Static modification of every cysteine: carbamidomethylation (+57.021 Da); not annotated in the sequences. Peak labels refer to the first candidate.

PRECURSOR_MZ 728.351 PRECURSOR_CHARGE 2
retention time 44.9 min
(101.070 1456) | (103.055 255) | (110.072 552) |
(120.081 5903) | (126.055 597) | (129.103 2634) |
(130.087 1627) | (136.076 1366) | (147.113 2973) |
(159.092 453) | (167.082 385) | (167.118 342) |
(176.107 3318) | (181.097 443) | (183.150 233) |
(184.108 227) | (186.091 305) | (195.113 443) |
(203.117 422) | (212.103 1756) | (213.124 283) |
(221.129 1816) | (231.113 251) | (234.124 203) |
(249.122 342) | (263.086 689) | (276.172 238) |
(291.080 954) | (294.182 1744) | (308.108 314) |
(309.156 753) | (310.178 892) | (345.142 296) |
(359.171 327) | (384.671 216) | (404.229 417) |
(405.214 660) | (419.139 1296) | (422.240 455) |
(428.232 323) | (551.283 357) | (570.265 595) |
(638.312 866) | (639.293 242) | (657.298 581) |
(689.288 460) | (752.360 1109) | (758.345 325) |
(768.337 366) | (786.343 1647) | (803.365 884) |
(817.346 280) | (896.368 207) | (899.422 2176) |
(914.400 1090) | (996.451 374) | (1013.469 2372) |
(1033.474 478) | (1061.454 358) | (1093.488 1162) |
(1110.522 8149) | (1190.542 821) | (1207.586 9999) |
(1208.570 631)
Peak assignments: 101.070 [immonium Q] | 120.081 [immonium F] | 129.103 [y1-H2O] | 130.087 [y1-NH3] | 147.113 [y1] | 167.118 [internal-PP-CO] | 184.108 [internal-PN-CO] | 195.113 [internal-PP] | 212.103 [internal-PN] | 221.129 [a2] | 231.113 [b2-H2O] | 249.122 [b2] | 276.172 [y2-H2O] | 294.182 [y2] | 309.156 [internal-PPN] | 345.142 [internal-SEQ] | 359.171 [internal-PNF] | 404.229 [y3-H2O] | 405.214 [y3-NH3] | 422.240 [y3] | 551.283 [y4] | 570.265 [internal-PPNFN] | 638.312 [y5] | 657.298 [internal-PPNFNS] | 689.288 [internal-PNFNSE] | 752.360 [y6] | 899.422 [y7] | 996.451 [y8-NH3] | 1013.469 [y8] | 1093.488 [y9-NH3] | 1110.522 [y9] | 1190.542 [y10-NH3] | 1207.586 [y10]
Candidates:
1) FTPPNFNSEQFK (confidence 0.99)
PTMs: none | Chemical formula: C68H94N16O20 | Theoretical neutral mass: 1454.6830 Da | Matched intensity: 73% | Bond coverage: 10 of 11 | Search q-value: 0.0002 | Order not shown by the fragments: F1-T2

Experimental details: Recorded for this sample: organism: Treponema pedis; material: cell pellet. The protein sample was treated with trypsin for digestion. Run on Q Exactive.